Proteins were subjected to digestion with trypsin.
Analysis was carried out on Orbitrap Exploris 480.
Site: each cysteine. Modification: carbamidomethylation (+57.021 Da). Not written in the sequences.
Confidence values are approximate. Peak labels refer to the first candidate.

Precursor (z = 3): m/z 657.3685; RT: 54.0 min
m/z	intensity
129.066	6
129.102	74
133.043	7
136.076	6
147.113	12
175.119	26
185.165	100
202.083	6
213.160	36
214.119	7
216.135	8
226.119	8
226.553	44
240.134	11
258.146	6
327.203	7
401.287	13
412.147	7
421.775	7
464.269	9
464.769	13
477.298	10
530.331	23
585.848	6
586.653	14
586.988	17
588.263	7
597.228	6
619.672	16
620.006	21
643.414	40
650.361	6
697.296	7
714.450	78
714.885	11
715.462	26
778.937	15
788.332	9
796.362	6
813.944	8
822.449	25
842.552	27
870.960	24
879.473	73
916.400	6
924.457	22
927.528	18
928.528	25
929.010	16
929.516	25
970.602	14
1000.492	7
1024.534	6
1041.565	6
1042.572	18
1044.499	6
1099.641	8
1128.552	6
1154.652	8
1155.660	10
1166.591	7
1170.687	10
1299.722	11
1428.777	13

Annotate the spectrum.
y1 = 175.119, a2 = 185.165, int(NS) = 202.083, b2 = 213.160, int(VN) = 214.119, int(SK) = 216.135, int(KE-H2O) = 240.134, int(KE) = 258.146, b3 = 327.203, y3 = 401.287, y7++ = 421.775, y8-NH3++ = 477.298, y4 = 530.331, y10++ = 585.848, y15+++ = 586.653, y15+++ iso1 = 586.988, y16+++ = 619.672, y16+++ iso1 = 620.006, y5 = 643.414, y11++ = 650.361, y6 = 714.450, y12++ = 714.885, y13++ = 778.937, y14-NH3++ = 813.944, y14++ = 822.449, y7 = 842.552, y15-NH3++ = 870.960, y15++ = 879.473, y16++ = 929.010, y16++ iso1 = 929.516, y8 = 970.602, b9 = 1000.492, y9 = 1099.641, b10 = 1128.552, y10 = 1170.687, y11 = 1299.722, y12 = 1428.777

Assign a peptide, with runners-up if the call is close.
IVNSKEEAEQKAIELLR [very strong]